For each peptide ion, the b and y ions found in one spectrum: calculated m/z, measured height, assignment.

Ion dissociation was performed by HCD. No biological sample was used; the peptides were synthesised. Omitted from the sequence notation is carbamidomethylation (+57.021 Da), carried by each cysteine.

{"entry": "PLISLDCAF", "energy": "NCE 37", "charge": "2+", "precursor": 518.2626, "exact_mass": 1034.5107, "mz": [166.086,211.144,237.123,324.228,411.260,639.371], "intensity": [100,54,13,24,28,17], "ann": ["y1","b2","y2","b3","b4","b6"]}

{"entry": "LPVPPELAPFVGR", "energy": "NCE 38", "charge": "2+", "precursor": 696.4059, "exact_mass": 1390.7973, "mz": [175.119,211.144,310.213,407.265,478.277,493.277,541.803,575.330,646.367,759.451,888.494,985.547,1082.599,1181.668], "intensity": [42,83,11,6,5,36,100,42,22,27,17,63,46,17], "ann": ["y1","b2","b3","b4","y4","y9^2","y10^2","y5","y6","y7","y8","y9","y10","y11"]}

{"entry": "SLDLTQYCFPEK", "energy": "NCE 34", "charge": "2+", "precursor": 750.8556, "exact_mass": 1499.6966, "mz": [147.113,201.123,276.155,316.150,373.208,429.234,520.277,530.282,680.307,843.371,971.429,1072.477,1185.561,1300.588], "intensity": [17,80,10,94,100,3,36,2,25,33,17,33,8,15], "ann": ["y1","b2","y2","b3","y3","b4","y4","b5","y5","y6","y7","y8","y9","y10"]}

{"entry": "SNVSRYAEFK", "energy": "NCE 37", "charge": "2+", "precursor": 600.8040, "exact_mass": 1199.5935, "mz": [147.113,202.082,294.181,301.151,388.183,423.224,450.732,494.261,500.267,544.284,557.288,657.324,707.347,778.384,813.425,900.457,907.427,999.526,1054.495], "intensity": [43,43,45,4,1,1,1,2,2,11,4,3,8,18,3,20,100,14,12], "ann": ["y1","b2","y2","b3","b4","y3","y7^2","y4","y8^2","b5","y9^2","y5","b6","b7","y6","y7","b8","y8","b9"]}

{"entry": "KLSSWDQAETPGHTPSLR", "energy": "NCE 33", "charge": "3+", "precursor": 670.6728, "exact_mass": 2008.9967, "mz": [175.119,242.186,329.218,355.701,423.211,432.738,472.288,483.262,573.336,583.302,647.331,704.844,710.394,717.357,767.416,845.415,864.469,884.916,916.452,965.516,1045.495,1094.559,1146.543,1165.596], "intensity": [20,5,3,10,3,32,56,15,35,3,4,10,11,12,19,10,100,40,13,23,14,15,10,9], "ann": ["y1","b2","b3","y6^2","b7^2","y8^2","y4","y9^2","y5","y11^2","y12^2","y13^2","y6","b6","y7","b7","y8","y16^2","b8","y9","b9","y10","b10","y11"]}

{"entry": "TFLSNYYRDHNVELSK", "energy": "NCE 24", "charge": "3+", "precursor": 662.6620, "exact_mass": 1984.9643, "mz": [147.113,234.145,249.123,347.229,362.207,413.725,449.239,476.271,549.289,630.820,649.302,689.383,706.323,712.352,726.346,755.857,769.373,812.889,820.379,826.442,869.431,876.921,920.437,941.469,942.966,1160.537], "intensity": [3,4,45,3,6,2,1,2,2,5,2,3,2,5,1,1,11,56,3,2,100,2,2,1,5,1], "ann": ["y1","y2","b2","y3","b3","y7^2","b4","y4","y9^2","y10^2","b10^2","y6","b11^2","y11^2","b6","b12^2","y12^2","y13^2","b13^2","y7","y14^2","b14^2","b15^2","y8","y15^2","b9"]}

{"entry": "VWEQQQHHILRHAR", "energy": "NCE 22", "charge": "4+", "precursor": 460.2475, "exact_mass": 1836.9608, "mz": [175.119,286.155,432.578,475.264,518.278,580.305,584.334,648.363,712.393,776.914], "intensity": [1,19,1,9,100,87,2,5,2,1], "ann": ["y1","b2","y10^3","y11^3","y12^3","y13^3","y9^2","y10^2","y11^2","y12^2"]}

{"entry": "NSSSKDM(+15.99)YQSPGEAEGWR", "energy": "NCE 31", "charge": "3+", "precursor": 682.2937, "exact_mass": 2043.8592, "mz": [175.119,202.082,361.198,418.220,451.212,465.187,494.728,529.216,547.262,572.732,618.299,747.342,766.304,804.363,835.367,878.883,901.416,922.399,988.448,1116.507,1144.458], "intensity": [7,23,6,13,75,6,14,3,14,4,24,10,7,34,4,5,100,10,51,4,8], "ann": ["y1","b2","y2","y3","y8^2","b8^2","y9^2","b9^2","y4","b10^2","y5","y6","b7","y7","y14^2","y15^2","y8","y16^2","y9","y10","b10"]}

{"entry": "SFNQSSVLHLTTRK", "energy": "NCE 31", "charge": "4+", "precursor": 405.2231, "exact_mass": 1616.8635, "mz": [147.113,235.108,252.489,253.158,303.214,309.700,349.151,378.230,404.262,434.772,477.209,484.306,505.309,527.822,571.338,618.393,755.452,868.536], "intensity": [18,27,2,2,6,4,16,100,9,65,10,40,69,65,29,91,42,15], "ann": ["y1","b2","y6^3","y4^2","y2","y5^2","b3","y6^2","y3","y7^2","b4","y8^2","y4","y9^2","y10^2","y5","y6","y7"]}